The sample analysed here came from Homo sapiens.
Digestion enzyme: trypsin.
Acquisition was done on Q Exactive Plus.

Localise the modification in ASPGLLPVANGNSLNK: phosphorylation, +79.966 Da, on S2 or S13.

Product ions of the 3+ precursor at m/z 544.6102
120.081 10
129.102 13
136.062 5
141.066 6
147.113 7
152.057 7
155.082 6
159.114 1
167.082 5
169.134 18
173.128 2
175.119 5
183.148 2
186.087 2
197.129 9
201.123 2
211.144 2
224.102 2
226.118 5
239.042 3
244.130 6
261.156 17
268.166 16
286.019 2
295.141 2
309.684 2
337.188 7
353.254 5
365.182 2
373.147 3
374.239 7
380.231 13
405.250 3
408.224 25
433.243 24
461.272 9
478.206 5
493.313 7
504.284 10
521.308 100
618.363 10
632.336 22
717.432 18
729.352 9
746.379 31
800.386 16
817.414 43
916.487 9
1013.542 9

Fits S2, not S13: y6 at 632.336, y7 at 746.379 and y8 at 817.414. S2 is the site: AS[+79.9663]PGLLPVANGNSLNK.

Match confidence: 99%
What each peak is: 129.102 y1-H2O; 141.066 b2-H3PO4; 147.113 y1; 155.082 int(PG); 169.134 int(PV-CO); 173.128 int(SL-CO); 183.148 int(LP-CO); 186.087 int(AN); 197.129 int(PV); 201.123 int(SL); 211.144 int(LP); 239.042 b2; 244.130 y2-NH3; 261.156 y2; 268.166 int(PGL); 295.141 b4-H3PO4; 365.182 y7-NH3++; 373.147 int(NGNS); 374.239 y3; 408.224 b5-H3PO4; 461.272 y4; 521.308 b6-H3PO4; 618.363 b7-H3PO4; 632.336 y6; 717.432 b8-H3PO4; 729.352 y7-NH3; 746.379 y7; 800.386 y8-NH3; 817.414 y8; 916.487 y9; 1013.542 y10